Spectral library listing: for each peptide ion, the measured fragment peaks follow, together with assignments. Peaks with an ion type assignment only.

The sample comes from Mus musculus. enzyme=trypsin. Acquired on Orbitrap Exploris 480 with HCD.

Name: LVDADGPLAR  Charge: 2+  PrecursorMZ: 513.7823
• 175.12 353 (y1)
• 185.16 928 (a2)
• 213.16 184 (b2)
• 328.19 144 (b3)
• 456.29 64 (y4)
• 496.29 103 (y5-NH3)
• 628.34 189 (y6)
• 650.32 94 (b7-H2O)
• 699.38 400 (y7)
• 814.40 1000 (y8)
• 913.47 109 (y9)
Confidence in the match: firm

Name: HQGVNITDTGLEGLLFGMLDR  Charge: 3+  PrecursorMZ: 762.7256
• 110.07 228 (immonium H)
• 120.08 618 (immonium F)
• 143.12 120 (int. GL-CO)
• 171.11 92 (int. GL)
• 175.12 401 (y1)
• 215.14 83 (int. IT)
• 243.13 75 (int. LE)
• 266.12 101 (b2)
• 290.15 91 (y2)
• 375.70 69 (b7²⁺)
• 403.23 80 (y3)
• 422.21 81 (b4)
• 474.73 81 (b9-H2O²⁺)
• 503.24 254 (b10-H2O²⁺)
• 534.27 155 (y4)
• 536.26 211 (b5)
• 591.29 723 (y5)
• 621.35 74 (a6)
• 633.31 163 (b12²⁺)
• 649.34 324 (b6)
• 661.82 99 (b13²⁺)
• 738.36 1000 (y6)
• 750.39 118 (b7)
• 851.44 615 (y7)
• 865.42 192 (b8)
• 964.53 123 (y8)
• 966.47 91 (b9)
• 1005.47 121 (b10-H2O)
• 1021.55 526 (y9)
• 1023.49 552 (b10)
• 1136.57 156 (b11)
• 1150.59 259 (y10)
• 1265.61 189 (b12)
• 1322.63 304 (b13)
Confidence in the match: firm

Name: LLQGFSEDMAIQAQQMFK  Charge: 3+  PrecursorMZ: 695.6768
• 120.08 982 (immonium F)
• 129.10 685 (y1-H2O)
• 130.09 339 (y1-NH3)
• 147.11 616 (y1)
• 199.18 944 (a2)
• 227.17 854 (b2)
• 294.18 473 (y2)
• 328.16 366 (int. QAQ)
• 332.11 240 (int. SED)
• 425.22 276 (y3)
• 536.26 252 (y4-NH3)
• 553.28 342 (y4)
• 681.34 377 (y5)
• 752.37 1000 (y6)
• 863.41 635 (y7-NH3)
• 880.43 941 (y7)
• 890.42 654 (b8)
• 993.51 442 (y8)
Confidence in the match: firm

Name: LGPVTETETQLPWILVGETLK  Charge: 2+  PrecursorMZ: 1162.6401
• 129.10 103 (y1-H2O)
• 147.11 141 (y1)
• 159.09 89 (immonium W)
• 254.15 121 (int. GPV)
• 268.17 172 (b3)
• 280.16 145 (int. PVT-H2O)
• 298.18 95 (int. PVT)
• 339.24 250 (a4)
• 361.24 99 (y3)
• 367.24 87 (b4)
• 397.22 167 (int. LPW)
• 427.22 119 (int. PVTE)
• 450.27 109 (b5-H2O)
• 547.31 476 (y5)
• 579.31 134 (b6-H2O)
• 646.38 259 (y6)
• 680.36 86 (b7-H2O)
• 759.47 438 (y7)
• 809.40 92 (b8-H2O)
• 872.56 87 (y8)
• 1038.51 91 (b10-H2O)
• 1056.51 154 (b10)
• 1155.68 1000 (y10)
• 1169.60 113 (b11)
• 1268.76 272 (y11)
• 1396.83 94 (y12)
• 1397.82 96 (y12+i)
• 1497.86 203 (y13)
• 1727.97 103 (y15)
Confidence in the match: firm